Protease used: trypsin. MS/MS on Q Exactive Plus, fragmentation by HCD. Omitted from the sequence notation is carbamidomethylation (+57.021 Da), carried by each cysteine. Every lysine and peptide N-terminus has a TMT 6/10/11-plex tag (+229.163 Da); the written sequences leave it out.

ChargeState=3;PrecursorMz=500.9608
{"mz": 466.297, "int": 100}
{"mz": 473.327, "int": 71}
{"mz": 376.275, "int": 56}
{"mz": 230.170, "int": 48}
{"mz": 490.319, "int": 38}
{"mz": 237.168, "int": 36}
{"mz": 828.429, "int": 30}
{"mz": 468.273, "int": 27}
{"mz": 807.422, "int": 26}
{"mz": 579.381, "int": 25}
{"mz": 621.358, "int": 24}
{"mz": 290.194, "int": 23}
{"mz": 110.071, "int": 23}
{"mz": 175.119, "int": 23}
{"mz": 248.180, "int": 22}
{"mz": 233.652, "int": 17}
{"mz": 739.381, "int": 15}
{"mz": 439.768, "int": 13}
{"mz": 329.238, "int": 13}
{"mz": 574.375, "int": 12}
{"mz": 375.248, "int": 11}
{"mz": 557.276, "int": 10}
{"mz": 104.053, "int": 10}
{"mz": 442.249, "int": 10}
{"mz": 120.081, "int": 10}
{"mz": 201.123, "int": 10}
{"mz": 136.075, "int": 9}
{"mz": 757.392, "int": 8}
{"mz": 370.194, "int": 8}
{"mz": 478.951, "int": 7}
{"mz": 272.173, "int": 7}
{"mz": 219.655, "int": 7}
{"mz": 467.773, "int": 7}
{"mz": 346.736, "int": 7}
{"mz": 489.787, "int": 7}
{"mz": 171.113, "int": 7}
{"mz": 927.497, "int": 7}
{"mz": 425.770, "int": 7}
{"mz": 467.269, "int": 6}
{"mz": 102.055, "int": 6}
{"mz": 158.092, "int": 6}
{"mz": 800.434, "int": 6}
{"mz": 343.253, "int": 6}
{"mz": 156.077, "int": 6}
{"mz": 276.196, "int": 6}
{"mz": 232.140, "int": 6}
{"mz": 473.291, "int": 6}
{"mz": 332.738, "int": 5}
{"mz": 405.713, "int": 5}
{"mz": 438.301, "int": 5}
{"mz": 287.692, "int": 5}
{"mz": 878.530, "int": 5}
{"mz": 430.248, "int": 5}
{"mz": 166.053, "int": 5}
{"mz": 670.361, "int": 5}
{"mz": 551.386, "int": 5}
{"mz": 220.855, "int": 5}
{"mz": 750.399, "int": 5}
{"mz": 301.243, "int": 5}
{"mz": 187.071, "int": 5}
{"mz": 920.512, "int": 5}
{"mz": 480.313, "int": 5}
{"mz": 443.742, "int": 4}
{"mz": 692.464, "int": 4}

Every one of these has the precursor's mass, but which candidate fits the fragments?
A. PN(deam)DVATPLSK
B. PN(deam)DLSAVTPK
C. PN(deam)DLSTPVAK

Option B.

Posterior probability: 98%
Annotated peaks:
y1	376.275
y2	473.327
y2++	237.168
y3	574.375
y3++	287.692
b2	442.249
b3	557.276
b4	670.361
b5	757.392
b6	828.429
b7	927.497
b5-H2O	739.381
a6	800.434
intact tag	230.170